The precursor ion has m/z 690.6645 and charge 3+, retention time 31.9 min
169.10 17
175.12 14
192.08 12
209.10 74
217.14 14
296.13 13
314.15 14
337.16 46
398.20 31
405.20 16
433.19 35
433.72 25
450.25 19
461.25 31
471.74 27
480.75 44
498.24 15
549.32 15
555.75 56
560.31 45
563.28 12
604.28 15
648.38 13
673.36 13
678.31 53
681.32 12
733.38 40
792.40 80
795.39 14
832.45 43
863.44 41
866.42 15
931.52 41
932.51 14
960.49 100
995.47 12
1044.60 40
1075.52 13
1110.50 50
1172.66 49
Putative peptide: TGHHPPPAAEDPATMVQSAR
Certainty: very strong, 99%
Not ruled out: nothing close
Modified residues: none
Formula: C87H136N28O29S
Error: -1.5 ppm
Explained intensity: 61%
Bonds covered: 12 of 19
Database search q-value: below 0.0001
Taxon: Paracoccus denitrificans
Precursor neutral mass: 2068.972 Da
Marked peaks: 169.10 PA internal, 175.12 y1, 296.13 b3, 314.15 b6²⁺, 398.20 b8²⁺, 405.20 a4, 433.19 b4, 433.72 b9²⁺, 461.25 y4, 471.74 y9-H2O²⁺, 480.75 y9²⁺, 498.24 b10²⁺, 555.75 b11²⁺, 560.31 y5, 563.28 PPPAAE internal, 604.28 b12²⁺, 681.32 b14-H2O²⁺, 792.40 y7, 795.39 b8, 863.44 y8, 866.42 b9, 960.49 y9, 995.47 b10, 1075.52 y10, 1110.50 b11
Further peaks fit a co-eluting peptide: AHQLVVGESATIR/2 at m/z 690.88, with 209.10 b2, 337.16 b3, 450.25 b4, 549.32 b5, 648.38 b6, 733.38 y7, 832.45 y8, 931.52 y9, 1044.60 y10, 1172.66 y11

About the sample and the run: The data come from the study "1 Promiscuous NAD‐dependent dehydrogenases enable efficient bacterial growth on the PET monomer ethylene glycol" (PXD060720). Source species: Paracoccus denitrificans SD1. Recorded for this sample: material: cells. Cleavage enzyme: trypsin. Mass spectrometer Orbitrap Exploris 480, fragmentation HCD.